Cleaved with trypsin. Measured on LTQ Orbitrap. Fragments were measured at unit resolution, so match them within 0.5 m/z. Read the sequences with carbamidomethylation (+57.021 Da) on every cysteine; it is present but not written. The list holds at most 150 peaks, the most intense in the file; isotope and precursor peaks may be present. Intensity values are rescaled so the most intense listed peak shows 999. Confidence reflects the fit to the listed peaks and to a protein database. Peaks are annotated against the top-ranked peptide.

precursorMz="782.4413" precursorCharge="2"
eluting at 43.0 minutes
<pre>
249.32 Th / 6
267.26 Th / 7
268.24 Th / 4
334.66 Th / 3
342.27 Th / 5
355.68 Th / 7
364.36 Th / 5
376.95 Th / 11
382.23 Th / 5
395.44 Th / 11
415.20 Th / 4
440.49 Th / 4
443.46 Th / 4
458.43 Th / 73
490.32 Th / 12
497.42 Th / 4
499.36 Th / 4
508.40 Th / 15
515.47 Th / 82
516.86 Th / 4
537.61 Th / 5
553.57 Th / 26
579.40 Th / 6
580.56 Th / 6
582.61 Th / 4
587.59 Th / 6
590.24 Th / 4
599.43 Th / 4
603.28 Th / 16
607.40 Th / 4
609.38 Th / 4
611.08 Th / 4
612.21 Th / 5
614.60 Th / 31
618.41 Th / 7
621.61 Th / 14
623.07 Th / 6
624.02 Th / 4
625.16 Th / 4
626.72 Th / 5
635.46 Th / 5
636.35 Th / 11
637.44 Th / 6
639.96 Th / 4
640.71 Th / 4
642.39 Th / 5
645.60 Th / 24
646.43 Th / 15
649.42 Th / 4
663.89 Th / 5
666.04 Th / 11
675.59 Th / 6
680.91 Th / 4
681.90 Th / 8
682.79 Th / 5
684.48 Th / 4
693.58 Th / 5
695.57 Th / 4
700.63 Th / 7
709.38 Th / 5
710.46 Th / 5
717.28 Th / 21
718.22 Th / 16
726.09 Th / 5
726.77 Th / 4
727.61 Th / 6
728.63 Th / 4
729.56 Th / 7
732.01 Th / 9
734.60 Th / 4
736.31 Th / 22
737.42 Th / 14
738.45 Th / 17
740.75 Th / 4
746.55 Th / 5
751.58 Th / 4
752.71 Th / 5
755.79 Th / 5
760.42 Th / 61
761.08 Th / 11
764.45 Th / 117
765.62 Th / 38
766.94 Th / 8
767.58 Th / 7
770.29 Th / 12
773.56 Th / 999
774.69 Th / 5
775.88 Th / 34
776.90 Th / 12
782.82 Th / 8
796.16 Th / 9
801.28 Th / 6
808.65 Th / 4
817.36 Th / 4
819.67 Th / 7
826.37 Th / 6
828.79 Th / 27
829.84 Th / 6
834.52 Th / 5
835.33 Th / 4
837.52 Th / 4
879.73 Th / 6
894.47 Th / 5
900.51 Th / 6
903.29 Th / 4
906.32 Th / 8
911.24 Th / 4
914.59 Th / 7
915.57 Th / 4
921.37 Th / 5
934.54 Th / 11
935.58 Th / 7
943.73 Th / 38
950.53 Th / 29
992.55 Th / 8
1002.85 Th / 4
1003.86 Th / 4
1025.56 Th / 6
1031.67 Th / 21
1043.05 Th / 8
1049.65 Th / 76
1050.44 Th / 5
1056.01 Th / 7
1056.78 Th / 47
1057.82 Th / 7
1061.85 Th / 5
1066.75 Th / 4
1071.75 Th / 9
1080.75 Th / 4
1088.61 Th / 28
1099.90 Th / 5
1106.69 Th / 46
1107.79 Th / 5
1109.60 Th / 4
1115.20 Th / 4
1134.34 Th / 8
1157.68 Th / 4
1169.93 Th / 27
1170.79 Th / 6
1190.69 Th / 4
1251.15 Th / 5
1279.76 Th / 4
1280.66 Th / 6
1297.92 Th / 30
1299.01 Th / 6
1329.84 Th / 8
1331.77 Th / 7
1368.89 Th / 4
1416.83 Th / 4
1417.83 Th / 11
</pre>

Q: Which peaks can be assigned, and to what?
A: 458.43: y4 | 515.47: y5 | 614.60: y6 | 828.79: y8 | 943.73: y9 | 1056.78: y10 | 1169.93: y11 | 1297.92: y12 | 950.53: b8 | 1049.65: b9 | 1106.69: b10 | 1031.67: b9-H2O | 1088.61: b10-H2O | 773.56: parent-H2O²⁺ | 829.84: y8 iso1 | 1057.82: y10 iso1 | 1107.79: b10 iso1 | 1170.79: y11 iso1 | 1299.01: y12 iso1

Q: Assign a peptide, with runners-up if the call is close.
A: EHQIIDTLVGPTLK
Certainty: 0.99

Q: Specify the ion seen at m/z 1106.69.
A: You are looking at b10 at m/z 1106.69, which corresponds to the first 10 residues (EHQIIDTLVG), charge 1+.

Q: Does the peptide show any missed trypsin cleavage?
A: No.